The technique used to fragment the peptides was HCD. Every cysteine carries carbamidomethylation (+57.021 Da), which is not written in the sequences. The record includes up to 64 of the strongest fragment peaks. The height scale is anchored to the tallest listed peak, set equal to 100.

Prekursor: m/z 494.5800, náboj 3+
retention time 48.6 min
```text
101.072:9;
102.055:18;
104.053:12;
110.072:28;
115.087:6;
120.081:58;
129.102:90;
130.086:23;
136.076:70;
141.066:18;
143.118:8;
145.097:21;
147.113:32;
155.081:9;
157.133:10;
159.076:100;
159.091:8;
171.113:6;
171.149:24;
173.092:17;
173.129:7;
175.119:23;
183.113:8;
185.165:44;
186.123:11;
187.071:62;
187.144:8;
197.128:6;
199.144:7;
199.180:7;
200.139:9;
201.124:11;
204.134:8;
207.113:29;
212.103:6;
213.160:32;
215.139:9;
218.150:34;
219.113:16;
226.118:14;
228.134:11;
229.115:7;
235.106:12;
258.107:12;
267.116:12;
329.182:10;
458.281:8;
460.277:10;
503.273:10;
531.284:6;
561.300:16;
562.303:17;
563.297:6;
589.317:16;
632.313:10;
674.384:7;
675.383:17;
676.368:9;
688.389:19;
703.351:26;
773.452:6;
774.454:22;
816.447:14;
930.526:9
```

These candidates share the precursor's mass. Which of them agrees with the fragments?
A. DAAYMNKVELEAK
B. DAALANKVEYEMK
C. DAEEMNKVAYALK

A, sequence DAAYMNKVELEAK. Matching the b and y ions to the spectrum gives 9 for A, 3 for B and 2 for C.

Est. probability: 0.99
What each peak is:
- 102.055: immonium E
- 104.053: immonium M
- 129.102: y1-H2O
- 130.086: y1-NH3
- 136.076: immonium Y
- 147.113: y1
- 159.076: a2
- 187.071: b2
- 200.139: y2-H2O
- 201.124: y2-NH3
- 218.150: y2
- 258.107: b3
- 329.182: y3-H2O
- 460.277: y4
- 531.284: y9^2+
- 589.317: y5
- 688.389: y6
- 930.526: y8